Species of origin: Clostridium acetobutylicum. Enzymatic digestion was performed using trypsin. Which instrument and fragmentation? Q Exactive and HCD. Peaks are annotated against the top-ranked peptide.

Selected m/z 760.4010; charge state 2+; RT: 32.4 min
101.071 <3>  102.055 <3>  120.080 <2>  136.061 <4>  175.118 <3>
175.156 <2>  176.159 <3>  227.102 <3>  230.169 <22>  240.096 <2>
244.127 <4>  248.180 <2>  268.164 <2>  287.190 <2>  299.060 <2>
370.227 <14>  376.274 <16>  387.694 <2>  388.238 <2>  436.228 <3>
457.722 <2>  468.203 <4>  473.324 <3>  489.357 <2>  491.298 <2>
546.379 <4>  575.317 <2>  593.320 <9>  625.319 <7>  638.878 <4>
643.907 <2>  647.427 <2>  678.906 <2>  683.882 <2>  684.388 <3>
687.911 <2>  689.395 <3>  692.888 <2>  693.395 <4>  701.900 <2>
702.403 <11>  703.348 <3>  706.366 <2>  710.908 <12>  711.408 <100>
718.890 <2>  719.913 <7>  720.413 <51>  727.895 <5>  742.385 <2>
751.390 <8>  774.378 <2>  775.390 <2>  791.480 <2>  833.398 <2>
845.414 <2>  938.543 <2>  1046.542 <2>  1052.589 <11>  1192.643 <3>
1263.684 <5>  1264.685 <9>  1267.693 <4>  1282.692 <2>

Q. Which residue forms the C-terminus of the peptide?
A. K, lysine.

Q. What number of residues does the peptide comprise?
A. Number of residues: 11.

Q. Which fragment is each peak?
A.
y1 +K[TMT6plex]	376.274
y2 +L	489.357
y3 +G	546.379
y4 +T	647.427
y6 +GS	791.480
y7 +F	938.543
y9 +GG	1052.589
b1 +[TMT6plex]-G	287.190
b2 +T[Phospho]	468.203
b2-H3PO4	370.227
b7-H3PO4	775.390
b10-H3PO4	1046.542
precursor-H3PO4^2	711.408
precursor-H2O^2	751.390
imm(F)	120.080
intact tag	230.169

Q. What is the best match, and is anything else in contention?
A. [TMT6plex]-GT[Phospho]GGFGSTGLK[TMT6plex]
Match confidence: 99%

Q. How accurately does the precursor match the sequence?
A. Error +1.7 ppm vs. calculated m/z 760.3997.

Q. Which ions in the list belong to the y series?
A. y1, y2, y3, y4, y6, y7 and y9.

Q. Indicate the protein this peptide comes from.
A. Deoxyuridine 5'-triphosphate nucleotidohydrolase (dut, Q97J61), residues 134 to 144.

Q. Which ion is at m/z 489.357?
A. mz=489.357; ion=y2; description=the last 2 residues (LK), charge 1+